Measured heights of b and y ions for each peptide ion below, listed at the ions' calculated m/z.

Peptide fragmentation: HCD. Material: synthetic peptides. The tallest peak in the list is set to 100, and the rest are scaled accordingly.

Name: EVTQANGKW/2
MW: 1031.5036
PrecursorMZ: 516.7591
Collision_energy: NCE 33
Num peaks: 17
205.097 62 y1
229.118 49 b2
252.632 1 y4(2+)
330.166 6 b3
333.192 25 y2
352.180 6 y6(2+)
390.214 39 y3
402.704 19 y7(2+)
414.714 3 b8(2+)
458.225 3 b4
504.257 45 y4
529.262 6 b5
575.294 100 y5
703.352 21 y6
804.400 75 y7
828.421 2 b8
903.468 3 y8

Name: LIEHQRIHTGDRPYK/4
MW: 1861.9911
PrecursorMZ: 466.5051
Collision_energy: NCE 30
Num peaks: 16
147.113 17 y1
227.175 12 b2
407.229 10 y3
414.895 4 y10(3+)
457.581 8 y11(3+)
487.246 9 y8(2+)
503.267 61 y12(3+)
546.282 100 y13(3+)
572.969 7 b14(3+)
583.976 71 y14(3+)
621.839 9 y10(2+)
650.841 5 b11(2+)
685.868 24 y11(2+)
735.378 7 y6
754.397 13 y12(2+)
836.426 12 y7

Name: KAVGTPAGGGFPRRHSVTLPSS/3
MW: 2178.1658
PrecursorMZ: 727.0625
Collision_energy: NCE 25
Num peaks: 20
106.050 1 y1
193.082 1 y2
200.139 20 b2
290.135 10 y3
299.208 19 b3
356.229 5 b4
457.277 18 b5
618.844 2 y11(2+)
692.378 7 y12(2+)
777.910 4 y15(2+)
796.431 2 b10
813.429 3 y16(2+)
827.426 1 y8
861.955 97 y17(2+)
888.984 1 b18(2+)
912.479 16 y18(2+)
940.990 83 y19(2+)
945.526 6 b19(2+)
990.524 100 y20(2+)
1026.043 97 y21(2+)

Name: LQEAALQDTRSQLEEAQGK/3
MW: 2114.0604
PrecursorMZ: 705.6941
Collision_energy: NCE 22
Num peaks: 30
147.113 1 y1
204.134 2 y2
242.150 69 b2
332.193 1 y3
371.193 19 b3
403.230 2 y4
442.230 8 b4
495.249 1 y9(2+)
513.267 7 b5
532.273 2 y5
563.796 1 b10(2+)
573.299 2 y10(2+)
607.312 1 b11(2+)
623.823 16 y11(2+)
626.351 5 b6
661.315 3 y6
671.341 4 b12(2+)
681.336 9 y12(2+)
727.884 2 b13(2+)
745.366 19 y13(2+)
754.409 1 b7
774.399 3 y7
801.908 20 y14(2+)
837.426 26 y15(2+)
869.436 2 b8
872.945 34 y16(2+)
937.466 100 y17(2+)
989.490 1 y9
1001.495 8 y18(2+)
1246.639 1 y11

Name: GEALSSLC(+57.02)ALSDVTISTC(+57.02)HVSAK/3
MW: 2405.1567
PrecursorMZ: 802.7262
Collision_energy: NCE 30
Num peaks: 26
147.113 16 y1
187.071 71 b2
258.108 100 b3
305.182 23 y3
371.193 7 b4
445.213 5 y8(2+)
458.225 5 b5
552.279 16 y10(2+)
702.843 7 y13(2+)
759.385 18 y14(2+)
794.904 14 y15(2+)
874.919 26 y16(2+)
889.408 66 b9
889.420 66 y8
931.461 9 y17(2+)
974.977 9 y18(2+)
1002.492 29 b10
1002.504 29 y9
1018.493 36 y19(2+)
1103.551 52 y10
1202.620 20 y11
1317.647 18 y12
1404.667 43 b14
1404.679 43 y13
1517.752 7 b15
1517.763 7 y14

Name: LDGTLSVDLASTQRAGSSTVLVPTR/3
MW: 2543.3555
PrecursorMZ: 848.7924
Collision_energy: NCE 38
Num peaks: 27
175.119 32 y1
229.118 43 b2
276.167 2 y2
286.140 19 b3
373.219 53 y3
387.187 17 b4
472.288 17 y4
585.372 13 y5
622.359 5 y12(2+)
684.440 5 y6
686.372 5 b7
686.389 5 y13(2+)
736.913 7 y14(2+)
780.429 26 y15(2+)
785.488 5 y7
815.947 33 y16(2+)
872.489 93 y17(2+)
930.003 72 y18(2+)
979.537 43 y19(2+)
1016.573 15 y10
1023.053 100 y20(2+)
1079.595 34 y21(2+)
1087.611 17 y11
1130.119 5 y22(2+)
1158.630 14 y23(2+)
1216.143 9 y24(2+)
1672.850 3 b17

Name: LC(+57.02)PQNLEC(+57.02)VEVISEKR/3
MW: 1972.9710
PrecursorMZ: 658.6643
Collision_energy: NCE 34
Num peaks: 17
175.119 100 y1
274.122 72 b2
303.214 40 y2
366.224 9 y6(2+)
432.257 9 y3
519.289 75 y4
632.373 70 y5
731.441 54 y6
802.409 9 y13(2+)
850.935 60 y14(2+)
860.484 76 y7
900.437 8 b15(2+)
959.552 28 y8
1119.583 37 y9
1248.625 42 y10
1361.709 19 y11
1475.752 25 y12

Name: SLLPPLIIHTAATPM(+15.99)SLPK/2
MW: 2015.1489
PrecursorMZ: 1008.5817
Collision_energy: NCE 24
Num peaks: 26
147.113 1 y1
201.123 4 b2
244.166 10 y2
314.207 3 b3
411.260 1 b4
621.397 2 b6
688.370 5 y6
734.481 7 b7
789.417 2 y7
847.565 3 b8
851.982 100 y16(2+)
860.455 3 y8
887.003 1 b17(2+)
908.524 7 y17(2+)
931.492 3 y9
984.624 2 b9
1032.539 5 y10
1085.672 1 b10
1169.598 9 y11
1227.746 2 b12
1282.682 8 y12
1328.794 3 b13
1395.766 3 y13
1605.903 4 y15
1702.956 4 y16
1772.998 3 b17

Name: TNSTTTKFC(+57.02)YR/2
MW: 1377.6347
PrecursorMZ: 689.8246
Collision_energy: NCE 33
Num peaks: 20
175.119 20 y1
216.098 75 b2
303.130 21 b3
338.182 10 y2
387.192 4 y5(2+)
404.178 4 b4
437.716 4 y6(2+)
488.239 11 y7(2+)
498.213 28 y3
538.763 21 y8(2+)
582.279 50 y9(2+)
639.301 29 y10(2+)
645.281 100 y4
773.376 51 y5
874.424 70 y6
881.436 3 b8
975.472 77 y7
1041.467 3 b9
1076.519 44 y8
1163.551 64 y9

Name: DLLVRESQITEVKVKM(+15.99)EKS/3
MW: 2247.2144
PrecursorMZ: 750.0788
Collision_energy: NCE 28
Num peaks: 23
106.050 27 y1
229.118 79 b2
234.145 64 y2
342.202 31 b3
433.244 32 y7(2+)
471.256 28 b8(2+)
482.778 47 y8(2+)
547.300 21 y9(2+)
578.322 47 b10(2+)
597.372 14 b5
597.824 27 y10(2+)
638.318 33 y5
642.843 16 b11(2+)
737.386 76 y6
805.959 46 b14(2+)
865.481 56 y7
870.007 33 b15(2+)
941.505 100 b8
964.550 23 y8
1008.046 49 b17(2+)
1054.589 53 b9
1284.679 49 b11
1383.748 22 b12

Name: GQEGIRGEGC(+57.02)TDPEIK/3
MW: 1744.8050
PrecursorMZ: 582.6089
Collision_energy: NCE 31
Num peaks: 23
147.113 27 y1
186.087 49 b2
243.650 2 y4(2+)
260.197 39 y2
315.130 5 b3
389.239 2 y3
431.702 1 y7(2+)
442.715 3 b9(2+)
486.292 100 y4
601.319 10 y5
631.296 8 y11(2+)
641.337 4 b6
687.838 5 y12(2+)
698.358 2 b7
702.367 14 y6
716.348 52 y13(2+)
780.870 86 y14(2+)
827.401 5 b8
862.398 3 y7
884.422 4 b9
919.419 5 y8
1105.483 3 y10
1260.527 1 b12

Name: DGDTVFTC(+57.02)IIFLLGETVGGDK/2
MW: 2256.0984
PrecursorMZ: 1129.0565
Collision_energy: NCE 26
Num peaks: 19
376.183 17 y4
389.130 17 b4
475.251 10 y5
488.199 18 b5
576.299 15 y6
705.341 11 y7
736.315 15 b7
762.363 100 y8
875.447 83 y9
988.531 62 y10
1009.430 14 b9
1122.514 16 b10
1135.599 86 y11
1248.683 78 y12
1269.582 14 b11
1361.767 15 y13
1521.798 58 y14
1622.846 34 y15
1769.914 15 y16

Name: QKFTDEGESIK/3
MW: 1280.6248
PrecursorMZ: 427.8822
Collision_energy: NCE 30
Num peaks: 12
147.113 56 y1
257.161 2 b2
260.197 17 y2
347.229 49 y3
476.271 15 y4
533.293 100 y5
577.290 7 y10(2+)
620.304 6 b5
662.336 36 y6
777.362 22 y7
878.410 19 y8
1025.479 12 y9